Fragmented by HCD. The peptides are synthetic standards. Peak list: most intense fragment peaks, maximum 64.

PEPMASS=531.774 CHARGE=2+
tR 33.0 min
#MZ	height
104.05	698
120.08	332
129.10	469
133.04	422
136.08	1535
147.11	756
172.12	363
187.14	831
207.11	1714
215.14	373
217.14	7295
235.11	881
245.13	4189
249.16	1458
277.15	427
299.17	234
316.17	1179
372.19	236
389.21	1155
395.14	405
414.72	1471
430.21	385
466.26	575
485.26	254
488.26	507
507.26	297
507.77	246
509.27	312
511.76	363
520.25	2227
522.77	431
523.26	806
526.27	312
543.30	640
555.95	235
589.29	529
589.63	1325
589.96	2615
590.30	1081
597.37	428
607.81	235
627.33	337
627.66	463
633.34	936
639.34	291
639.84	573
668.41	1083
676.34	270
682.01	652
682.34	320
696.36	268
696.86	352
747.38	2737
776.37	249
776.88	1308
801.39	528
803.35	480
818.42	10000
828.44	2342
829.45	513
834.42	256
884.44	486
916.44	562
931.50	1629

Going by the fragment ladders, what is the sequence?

The precursor at m/z 531.774 with charge 2+ has a neutral mass of 1061.533 Da.

In the y series, reading runs from the C-terminus and begins at water plus a proton (19.018):
y1 147.11: +128.09 = K
y3 389.21: +242.10 = maybe N + Q; order not shown
y4 520.25: +131.04 = M
y5 633.34: +113.09 = L/I
y6 747.38: +114.04 = N
y7 818.42: +71.04 = A
y8 931.50: +113.08 = L/I
Last y -> MH+ (whole peptide): 131.04 = M

The b ladder begins at 1.007 (a proton) and is read from the N-terminus:
b2 245.13: +244.12 = maybe F + P, or L/I + M; order not shown
b3 316.17: +71.04 = A
b4 430.21: +114.04 = N
b5 543.30: +113.09 = L/I
b ion 916.44: +373.14 = residues left unassigned
Mass difference, last b ion to MH+ minus H2O: 128.09 = K

Together the steps give MLANLM{242.10}K, with each open stretch written as its mass. Read L as L or I.

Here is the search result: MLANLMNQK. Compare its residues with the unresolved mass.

NQ accounts for the 242.10 gap (calc. 242.102).
Total: 1061.536 Da calculated, 1061.533 Da from the precursor.

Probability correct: 0.99
Assignments:
- y7, 818.42
- a2, 217.14
- b2, 245.13
- y6, 747.38
- y4, 520.25
- y8, 931.50
- b3, 316.17
- y3, 389.21
- y5, 633.34
- precursor-NH3++, 523.26
- y1, 147.11
- M immonium, 104.05
- b5, 543.30
- y8++, 466.26
- b8, 916.44
- y7-NH3, 801.39
- y1-H2O, 129.10
- precursor-H2O++, 522.77
- b4, 430.21
- b5-NH3, 526.27
- y3-NH3, 372.19
- int(LAN), 299.17